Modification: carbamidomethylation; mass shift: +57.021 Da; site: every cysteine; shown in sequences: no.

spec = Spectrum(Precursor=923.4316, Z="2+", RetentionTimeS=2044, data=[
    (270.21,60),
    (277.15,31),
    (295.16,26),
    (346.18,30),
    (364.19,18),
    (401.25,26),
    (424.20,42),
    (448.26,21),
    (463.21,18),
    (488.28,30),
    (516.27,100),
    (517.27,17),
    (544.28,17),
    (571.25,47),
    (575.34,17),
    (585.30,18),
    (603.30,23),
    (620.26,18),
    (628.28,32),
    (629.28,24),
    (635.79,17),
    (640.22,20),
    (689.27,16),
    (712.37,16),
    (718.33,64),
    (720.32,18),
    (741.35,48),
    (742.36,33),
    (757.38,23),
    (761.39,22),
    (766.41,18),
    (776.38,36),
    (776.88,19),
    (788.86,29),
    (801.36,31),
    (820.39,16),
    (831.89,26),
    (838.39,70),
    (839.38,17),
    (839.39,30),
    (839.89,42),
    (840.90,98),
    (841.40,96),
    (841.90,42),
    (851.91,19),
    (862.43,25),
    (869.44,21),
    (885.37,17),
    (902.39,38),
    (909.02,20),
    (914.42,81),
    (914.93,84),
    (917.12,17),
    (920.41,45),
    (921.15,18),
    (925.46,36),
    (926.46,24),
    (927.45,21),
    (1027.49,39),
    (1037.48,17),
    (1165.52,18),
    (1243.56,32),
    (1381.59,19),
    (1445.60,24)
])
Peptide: VAVMDSDTTGKLGFEEF
Estimated confidence: 99%
Other possibilities: -
Modifications: none
Calculated mass: 1844.8502 Da
Mass error: -0.9 ppm
Intensity explained: 54%
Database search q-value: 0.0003
Taxon: Homo sapiens
Precursor neutral mass: 1844.849 Da
Specificity: one end was not made by the enzyme
Peak assignments: {"y2": 295.16, "y3": 424.20, "y4": 571.25, "y5": 628.28, "y6": 741.35, "y7": 869.44, "y8": 926.46, "y9": 1027.49, "y11": 1243.56, "y13": 1445.60, "y14 2+": 788.86, "y15 2+": 838.39, "b3": 270.21, "b4": 401.25, "b5": 516.27, "b6": 603.30, "b7": 718.33, "b9": 920.41, "b15 2+": 776.38, "b16 2+": 840.90, "b6-H2O": 585.30, "b8-H2O": 801.36, "b9-H2O": 902.39, "a5": 488.28, "a6": 575.34, "p-H2O 2+": 914.42, "b5 iso1": 517.27}

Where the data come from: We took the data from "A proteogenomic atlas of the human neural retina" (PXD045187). The biological material was derived from Homo sapiens. Sample details: material: neural retina; clinical group: healthy (no visual impairment). Proteolytic enzyme: chymotrypsin. The mass spectrometer was timsTOF Pro 2. MS2 resolution: low (0.5 m/z tolerance).